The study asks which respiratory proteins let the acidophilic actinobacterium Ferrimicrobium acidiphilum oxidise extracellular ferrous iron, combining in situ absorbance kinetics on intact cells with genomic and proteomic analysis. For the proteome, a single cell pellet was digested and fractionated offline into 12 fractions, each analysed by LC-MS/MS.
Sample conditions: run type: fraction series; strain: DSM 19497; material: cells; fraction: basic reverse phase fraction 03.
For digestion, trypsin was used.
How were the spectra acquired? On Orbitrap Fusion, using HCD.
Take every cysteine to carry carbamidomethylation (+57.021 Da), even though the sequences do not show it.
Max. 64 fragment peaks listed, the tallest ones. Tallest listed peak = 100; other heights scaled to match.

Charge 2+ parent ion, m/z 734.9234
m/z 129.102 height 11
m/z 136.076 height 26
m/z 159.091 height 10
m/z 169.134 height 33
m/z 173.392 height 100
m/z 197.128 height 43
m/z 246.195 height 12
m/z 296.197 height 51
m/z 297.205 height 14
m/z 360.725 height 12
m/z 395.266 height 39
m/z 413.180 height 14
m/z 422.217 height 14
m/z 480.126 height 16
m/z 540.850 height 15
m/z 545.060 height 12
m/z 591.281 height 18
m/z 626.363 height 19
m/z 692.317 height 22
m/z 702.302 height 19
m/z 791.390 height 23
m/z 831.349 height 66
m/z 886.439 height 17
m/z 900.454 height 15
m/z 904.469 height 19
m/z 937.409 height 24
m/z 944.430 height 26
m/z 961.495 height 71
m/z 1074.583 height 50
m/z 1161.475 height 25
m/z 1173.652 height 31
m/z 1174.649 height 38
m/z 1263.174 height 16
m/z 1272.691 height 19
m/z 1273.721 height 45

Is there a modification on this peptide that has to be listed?
No, nothing to report.

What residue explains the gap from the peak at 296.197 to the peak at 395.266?
Delta = 99.069; match: valine (V) (residue mass 99.068).

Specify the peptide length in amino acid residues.
Peptide length = 14 residues.

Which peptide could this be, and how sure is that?
PVVVLGLVTSNQDK [99%]

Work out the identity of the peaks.
129.102,y1-18
169.134,a2
197.128,b2
296.197,b3
395.266,b4
591.281,y5
692.317,y6
791.390,y7
904.469,y8
961.495,y9
1074.583,y10
1173.652,y11
1174.649,y11 M+1

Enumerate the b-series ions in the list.
b2, b3 and b4.